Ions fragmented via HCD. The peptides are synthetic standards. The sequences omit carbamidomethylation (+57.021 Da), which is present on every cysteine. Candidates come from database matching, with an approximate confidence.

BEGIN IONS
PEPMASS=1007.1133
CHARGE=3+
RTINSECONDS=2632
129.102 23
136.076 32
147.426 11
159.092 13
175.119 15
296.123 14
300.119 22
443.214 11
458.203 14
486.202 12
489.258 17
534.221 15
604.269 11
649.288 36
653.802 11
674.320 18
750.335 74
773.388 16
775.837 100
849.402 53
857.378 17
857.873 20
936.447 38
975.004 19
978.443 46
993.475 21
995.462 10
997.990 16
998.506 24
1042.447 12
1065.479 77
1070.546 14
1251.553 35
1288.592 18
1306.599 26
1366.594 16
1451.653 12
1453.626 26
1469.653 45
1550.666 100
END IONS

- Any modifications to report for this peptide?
  Negative.

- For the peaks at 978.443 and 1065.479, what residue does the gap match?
  The two peaks differ by 87.036; this matches serine (S), residue mass 87.032.

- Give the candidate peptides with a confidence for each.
  #1 VKAMEDVYGPDTYPSDWSEVTCWQR (firm, 99%)

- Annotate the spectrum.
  {"y1": 175.12, "y3": 489.26, "y4": 649.29, "y5": 750.34, "y6": 849.40, "y7": 978.44, "y8": 1065.48, "y9": 1251.55, "y10": 1366.59, "y11": 1453.63, "y12": 1550.67, "y12²⁺": 775.84, "y13²⁺": 857.38, "y17²⁺": 1042.45, "b6": 674.32, "b7": 773.39, "b8": 936.45, "b9": 993.48, "b12": 1306.60, "b12²⁺": 653.80, "b13": 1469.65, "b12-H2O": 1288.59, "b13-H2O": 1451.65, "int(PSD)": 300.12, "int(PSDW)": 486.20, "immonium Y": 136.08, "immonium W": 159.09, "y13²⁺+i": 857.87}

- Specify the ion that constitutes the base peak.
  The peak at m/z 1550.666 belongs to y12, i.e. the last 12 residues (PSDWSEVTCWQR), charge 1+.

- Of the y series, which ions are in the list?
  y1, y3, y4, y5, y6, y7, y8, y9, y10, y11, y12, y13 and y17.

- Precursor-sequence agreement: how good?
  We calculate m/z 1007.1127, so the error is +0.6 ppm.

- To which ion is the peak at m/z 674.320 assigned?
  The peak at m/z 674.320 belongs to b6, i.e. the first 6 residues (VKAMED), charge 1+.